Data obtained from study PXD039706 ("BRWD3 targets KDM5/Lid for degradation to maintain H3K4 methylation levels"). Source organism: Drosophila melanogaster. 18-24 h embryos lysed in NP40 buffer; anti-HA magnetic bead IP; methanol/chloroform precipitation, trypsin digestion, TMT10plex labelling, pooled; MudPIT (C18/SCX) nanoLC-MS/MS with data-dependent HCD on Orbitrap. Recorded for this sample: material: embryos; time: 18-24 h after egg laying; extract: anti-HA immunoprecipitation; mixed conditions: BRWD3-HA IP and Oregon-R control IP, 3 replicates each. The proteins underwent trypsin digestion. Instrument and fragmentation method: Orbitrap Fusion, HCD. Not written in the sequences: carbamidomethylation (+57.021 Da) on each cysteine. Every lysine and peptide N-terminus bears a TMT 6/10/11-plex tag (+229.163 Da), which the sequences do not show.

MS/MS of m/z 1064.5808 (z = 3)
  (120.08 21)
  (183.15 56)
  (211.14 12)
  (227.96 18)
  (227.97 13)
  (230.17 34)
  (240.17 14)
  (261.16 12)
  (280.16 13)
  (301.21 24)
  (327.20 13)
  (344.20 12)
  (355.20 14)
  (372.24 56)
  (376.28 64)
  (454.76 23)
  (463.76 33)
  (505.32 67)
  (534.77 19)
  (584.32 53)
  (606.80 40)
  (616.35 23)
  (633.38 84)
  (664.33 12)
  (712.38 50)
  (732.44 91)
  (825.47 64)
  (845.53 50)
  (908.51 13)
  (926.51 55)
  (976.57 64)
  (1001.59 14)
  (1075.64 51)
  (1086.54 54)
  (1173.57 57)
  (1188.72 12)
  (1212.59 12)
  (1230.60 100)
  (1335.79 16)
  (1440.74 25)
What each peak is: imm(F) (120.08) | int PI-CO (183.15) | int PI (211.14) | cleaved tag (230.17) | int LF (261.16) | b1 (301.21) | int IVM (344.20) | int SGPI (355.20) | b2 (372.24) | y1 (376.28) | y2 (505.32) | b4 (584.32) | y3-NH3 (616.35) | y3 (633.38) | b5 (712.38) | y4 (732.44) | b6 (825.47) | y5 (845.53) | b7-H2O (908.51) | b7 (926.51) | y6 (976.57) | y7 (1075.64) | b8 (1086.54) | b9 (1173.57) | y8 (1188.72) | b10-H2O (1212.59) | b10 (1230.60) | y9 (1335.79) | b12 (1440.74)
Shortlist:
1. AAPDQLTCSGPISESLFIVMLVQEK - 0.90
Formula: C136[13C]8H237N31[15N]2O43S2; Precursor mass error: +5.7 ppm; Intensity explained: 86%; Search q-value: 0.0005; Measured neutral mass: 3190.721 Da